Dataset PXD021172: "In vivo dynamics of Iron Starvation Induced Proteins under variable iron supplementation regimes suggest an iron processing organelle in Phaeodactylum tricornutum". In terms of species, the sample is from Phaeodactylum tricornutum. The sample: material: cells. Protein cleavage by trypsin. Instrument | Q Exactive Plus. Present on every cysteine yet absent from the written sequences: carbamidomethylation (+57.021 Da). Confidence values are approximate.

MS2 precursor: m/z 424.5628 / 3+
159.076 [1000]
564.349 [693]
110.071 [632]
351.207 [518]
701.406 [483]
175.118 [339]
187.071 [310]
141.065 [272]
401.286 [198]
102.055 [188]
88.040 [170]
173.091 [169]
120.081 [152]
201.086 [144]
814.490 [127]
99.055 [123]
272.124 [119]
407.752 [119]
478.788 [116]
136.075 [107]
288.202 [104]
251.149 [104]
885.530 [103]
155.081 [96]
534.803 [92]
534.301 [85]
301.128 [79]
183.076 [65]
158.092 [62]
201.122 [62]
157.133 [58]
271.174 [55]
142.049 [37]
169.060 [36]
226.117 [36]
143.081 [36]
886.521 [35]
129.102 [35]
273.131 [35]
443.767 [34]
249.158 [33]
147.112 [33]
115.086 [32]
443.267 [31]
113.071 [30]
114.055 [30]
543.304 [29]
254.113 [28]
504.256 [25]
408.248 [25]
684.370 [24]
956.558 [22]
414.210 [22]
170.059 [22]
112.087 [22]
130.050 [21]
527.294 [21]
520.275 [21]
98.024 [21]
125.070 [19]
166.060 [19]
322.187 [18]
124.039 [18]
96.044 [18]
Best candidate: DAEAALHYLLR
Estimated confidence: 99%
Runners-up: none in contention
Chemical formula: C57H90N16O17
Calculated monoisotopic mass: 1270.6670 Da
Precursor mass error: -0.3 ppm
Cleavages seen: 9 of 10
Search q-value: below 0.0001
Source protein: Alpha/beta hydrolase fold-3 domain-containing protein (PTTT1_LOCUS43528, A0A8J9X5X4)
Location: 140-150
Measured neutral mass: 1270.667 Da
Fragment matches: 175.118 [y1], 288.202 [y2], 401.286 [y3], 564.349 [y4], 701.406 [y5], 351.207 [y5++], 814.490 [y6], 407.752 [y6++], 885.530 [y7], 443.267 [y7++], 956.558 [y8], 478.788 [y8++], 543.304 [y9++], 187.071 [b2], 158.092 [y1-NH3], 271.174 [y2-NH3], 534.301 [y9-H2O++], 169.060 [b2-H2O], 88.040 [a1], 159.076 [a2], 115.086 [internal AA-CO], 143.081 [internal AA], 173.091 [internal AE-CO], 183.076 [internal AE-H2O], 201.086 [internal AE], 251.149 [internal LH], 254.113 [internal AEA-H2O], 272.124 [internal AEA], 273.131 [internal HY-CO], 301.128 [internal HY], 322.187 [internal ALH], 414.210 [internal LHY], 527.294 [internal LHYL], 102.055 [imm E], 110.071 [imm H], 112.087 [imm R-NH3], 136.075 [imm Y], 443.767 [y7++ isotope], 534.803 [y9-H2O++ isotope]